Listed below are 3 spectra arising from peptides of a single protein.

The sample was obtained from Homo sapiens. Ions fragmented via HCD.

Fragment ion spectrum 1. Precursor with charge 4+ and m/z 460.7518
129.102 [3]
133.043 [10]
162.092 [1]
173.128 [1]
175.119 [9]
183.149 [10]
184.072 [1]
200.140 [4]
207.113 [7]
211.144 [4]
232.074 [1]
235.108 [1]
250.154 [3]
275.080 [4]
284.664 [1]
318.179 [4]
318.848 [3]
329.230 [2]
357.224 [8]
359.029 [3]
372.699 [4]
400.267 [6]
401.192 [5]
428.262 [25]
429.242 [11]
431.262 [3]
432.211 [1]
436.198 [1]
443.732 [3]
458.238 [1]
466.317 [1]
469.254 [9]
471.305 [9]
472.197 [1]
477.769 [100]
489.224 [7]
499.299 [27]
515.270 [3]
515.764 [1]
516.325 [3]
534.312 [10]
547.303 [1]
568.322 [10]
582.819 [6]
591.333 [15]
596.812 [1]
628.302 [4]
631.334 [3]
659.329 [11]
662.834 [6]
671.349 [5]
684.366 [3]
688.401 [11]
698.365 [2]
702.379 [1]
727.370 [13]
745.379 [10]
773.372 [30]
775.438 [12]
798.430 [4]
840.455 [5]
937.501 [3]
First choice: RTVAAC[Carbamidomethyl]NLPIVRGPC[Carbamidomethyl]R (0.99)
Assigned peaks: 477.769: y8(2+), 773.372: b7, 499.299: b5, 428.262: b4, 591.333: y10(2+), 727.370: y6-17, 659.329: b6, 429.242: y7(2+), 133.043: imm(C(cam)), 183.149: int. LP-28, 534.312: y9(2+), 745.379: a7, 469.254: y8-17(2+), 471.305: a5, 175.119: y1, 357.224: b3, 489.224: y4, 400.267: a4, 662.834: y11-17(2+), 582.819: y10-17(2+), 840.455: y7-17, 671.349: y11(2+), 211.144: int. LP, 275.080: int. C[Carbamidomethyl]N, 628.302: y5-17, 372.699: y6(2+), 937.501: y8-17, 443.732: b8(2+), 318.848: y8(3+), 631.334: a6, 250.154: b5(2+), 329.230: a3, 466.317: int. PIVR, 472.197: y4-17, 232.074: int. AC[Carbamidomethyl]

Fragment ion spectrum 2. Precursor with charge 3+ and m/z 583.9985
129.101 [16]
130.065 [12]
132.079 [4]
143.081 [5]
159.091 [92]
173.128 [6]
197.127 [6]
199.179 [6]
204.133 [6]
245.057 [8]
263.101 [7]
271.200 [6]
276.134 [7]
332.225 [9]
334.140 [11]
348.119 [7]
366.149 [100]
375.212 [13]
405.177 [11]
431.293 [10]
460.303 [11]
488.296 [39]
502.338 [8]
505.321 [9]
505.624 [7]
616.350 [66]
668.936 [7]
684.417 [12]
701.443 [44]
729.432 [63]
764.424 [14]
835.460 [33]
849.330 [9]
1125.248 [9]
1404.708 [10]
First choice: RAFIQLWAFDAVKGK (0.99)
Assigned peaks: 159.091: imm(W), 616.350: b5, 729.432: b6, 701.443: a6, 488.296: b4, 835.460: y8, 129.101: y1-18, 764.424: y7, 375.212: b3, 334.140: int. AFD, 460.303: a4, 431.293: y4, 332.225: y3, 502.338: y5, 263.101: int. FD, 204.133: y2

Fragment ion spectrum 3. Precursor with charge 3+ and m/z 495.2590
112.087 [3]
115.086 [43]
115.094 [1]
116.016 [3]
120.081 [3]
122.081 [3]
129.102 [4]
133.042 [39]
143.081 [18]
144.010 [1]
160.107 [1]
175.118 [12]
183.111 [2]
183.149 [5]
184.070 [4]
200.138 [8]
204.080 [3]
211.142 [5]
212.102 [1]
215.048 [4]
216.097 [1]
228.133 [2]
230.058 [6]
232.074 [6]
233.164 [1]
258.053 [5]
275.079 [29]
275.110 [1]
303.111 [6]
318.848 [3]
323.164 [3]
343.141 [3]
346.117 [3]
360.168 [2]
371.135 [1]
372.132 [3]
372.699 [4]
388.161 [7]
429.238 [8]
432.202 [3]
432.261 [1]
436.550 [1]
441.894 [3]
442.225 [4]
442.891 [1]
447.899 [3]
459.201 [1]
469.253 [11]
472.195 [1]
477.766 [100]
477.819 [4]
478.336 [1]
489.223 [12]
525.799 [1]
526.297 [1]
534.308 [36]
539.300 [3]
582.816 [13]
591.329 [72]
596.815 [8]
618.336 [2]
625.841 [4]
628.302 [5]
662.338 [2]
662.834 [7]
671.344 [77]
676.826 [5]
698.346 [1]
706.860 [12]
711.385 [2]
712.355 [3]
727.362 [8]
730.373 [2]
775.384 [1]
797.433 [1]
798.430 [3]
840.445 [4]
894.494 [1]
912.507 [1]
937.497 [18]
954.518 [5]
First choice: AAC[Carbamidomethyl]NLPIVRGPC[Carbamidomethyl]R (0.99)
Assigned peaks: 477.766: y8(2+), 671.344: y11(2+), 591.329: y10(2+), 115.086: a2, 133.042: imm(C(cam)), 534.308: y9(2+), 275.079: int. C[Carbamidomethyl]N, 143.081: b2, 937.497: y8-17, 582.816: y10-17(2+), 175.118: y1, 489.223: y4, 706.860: y12(2+), 469.253: y8-17(2+), 200.138: int. NL-28, 727.362: y6-17, 429.238: y7(2+), 662.834: y11-17(2+), 388.161: int. C[Carbamidomethyl]NL, 303.111: b3, 232.074: int. AC[Carbamidomethyl], 211.142: int. LP, 183.149: int. LP-28, 954.518: y8, 372.699: y6(2+), 840.445: y7-17, 112.087: imm(R-17), 432.202: y3, 447.899: y11(3+), 346.117: int. AC[Carbamidomethyl]N, 204.080: int. AC[Carbamidomethyl]-28, 323.164: y5(2+), 228.133: int. NL, 526.297: y9-17(2+)+i, 472.195: y4-17, 525.799: y9-17(2+), 459.201: int. AC[Carbamidomethyl]NL, 698.346: y12-17(2+)

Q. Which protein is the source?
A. Protein AMBP (AMBP, P02760).

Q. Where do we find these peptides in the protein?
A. RTVAACNLPIVRGPCR (282-297), AACNLPIVRGPCR (285-297), RAFIQLWAFDAVKGK (297-311).

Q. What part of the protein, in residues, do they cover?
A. The protein has 352 residues and they cover 30 of them (9%).